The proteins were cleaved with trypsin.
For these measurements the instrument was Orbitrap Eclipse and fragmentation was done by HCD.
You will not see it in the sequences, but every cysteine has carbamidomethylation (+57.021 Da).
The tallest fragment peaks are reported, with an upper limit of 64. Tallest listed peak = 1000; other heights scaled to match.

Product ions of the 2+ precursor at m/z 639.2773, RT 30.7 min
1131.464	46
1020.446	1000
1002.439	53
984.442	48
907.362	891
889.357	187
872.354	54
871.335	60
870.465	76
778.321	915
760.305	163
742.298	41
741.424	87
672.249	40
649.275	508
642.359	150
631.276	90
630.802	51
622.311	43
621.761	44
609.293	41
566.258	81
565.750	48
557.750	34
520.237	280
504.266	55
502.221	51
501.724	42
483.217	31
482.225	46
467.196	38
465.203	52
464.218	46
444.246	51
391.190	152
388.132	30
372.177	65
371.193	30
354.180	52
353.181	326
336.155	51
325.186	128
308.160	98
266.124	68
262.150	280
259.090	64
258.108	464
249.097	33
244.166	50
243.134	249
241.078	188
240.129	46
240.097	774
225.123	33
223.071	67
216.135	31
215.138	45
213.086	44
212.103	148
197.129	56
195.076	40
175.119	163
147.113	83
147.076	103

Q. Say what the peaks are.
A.
175.119	y_1
215.138	int(LE-CO)
225.123	int(LE-H2O)
240.097	b_2-H2O
243.134	int(LE)
258.108	b_2
259.090	int(EE)
262.150	y_2
353.181	b_3-H2O
371.193	b_3
372.177	int(LEE)
388.132	int(EEE)
391.190	y_3
482.225	b_4-H2O
501.724	y_8-H2O++
502.221	y_4-H2O
520.237	y_4
565.750	y_9-H2O++
649.275	y_5
760.305	y_6-H2O
778.321	y_6
889.357	y_7-H2O
907.362	y_7
1002.439	y_8-H2O
1020.446	y_8

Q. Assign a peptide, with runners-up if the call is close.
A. EQLEEEEESR (high)

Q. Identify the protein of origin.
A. Myosin-9 (H671_2g5970, A0A061IEH1), residues 1372 to 1381 (other genes whose proteins hold it: 2).